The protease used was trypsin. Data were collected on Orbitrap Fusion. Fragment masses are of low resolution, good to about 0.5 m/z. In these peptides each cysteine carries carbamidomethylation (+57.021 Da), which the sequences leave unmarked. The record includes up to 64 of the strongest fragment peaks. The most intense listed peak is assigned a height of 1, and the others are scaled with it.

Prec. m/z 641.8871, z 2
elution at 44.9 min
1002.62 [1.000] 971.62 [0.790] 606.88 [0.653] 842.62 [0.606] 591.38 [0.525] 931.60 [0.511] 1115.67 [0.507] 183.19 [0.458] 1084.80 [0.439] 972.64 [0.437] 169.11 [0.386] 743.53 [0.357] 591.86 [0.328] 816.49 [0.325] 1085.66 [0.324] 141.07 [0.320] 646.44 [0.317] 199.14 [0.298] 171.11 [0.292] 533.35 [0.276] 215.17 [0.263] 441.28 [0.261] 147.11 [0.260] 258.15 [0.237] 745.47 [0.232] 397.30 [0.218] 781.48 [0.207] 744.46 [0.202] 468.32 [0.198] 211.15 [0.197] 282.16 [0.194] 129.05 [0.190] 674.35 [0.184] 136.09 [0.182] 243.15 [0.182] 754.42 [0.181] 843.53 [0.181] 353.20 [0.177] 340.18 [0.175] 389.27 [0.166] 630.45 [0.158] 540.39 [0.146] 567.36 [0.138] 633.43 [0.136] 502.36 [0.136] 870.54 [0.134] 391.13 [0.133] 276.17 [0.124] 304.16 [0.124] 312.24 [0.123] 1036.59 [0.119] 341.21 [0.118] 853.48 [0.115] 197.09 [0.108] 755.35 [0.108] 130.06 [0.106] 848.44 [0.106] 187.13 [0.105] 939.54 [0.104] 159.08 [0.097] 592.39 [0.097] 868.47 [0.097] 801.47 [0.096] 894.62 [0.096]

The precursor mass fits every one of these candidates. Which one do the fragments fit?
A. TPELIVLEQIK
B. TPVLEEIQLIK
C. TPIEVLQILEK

Option C, TPIEVLQILEK.

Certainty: confident
Annotation:
* 971.62 = y8
* 842.62 = y7
* 591.38 = y10^2
* 1084.80 = y9
* 972.64 = y8 13C
* 743.53 = y6
* 1085.66 = y9 13C
* 199.14 = b2
* 171.11 = a2
* 441.28 = b4
* 147.11 = y1
* 258.15 = y2-H2O
* 781.48 = b7
* 744.46 = y6 13C
* 129.05 = y1-H2O
* 843.53 = y7 13C
* 389.27 = y3
* 630.45 = y5
* 540.39 = b5
* 502.36 = y4
* 276.17 = y2
* 312.24 = b3
* 894.62 = b8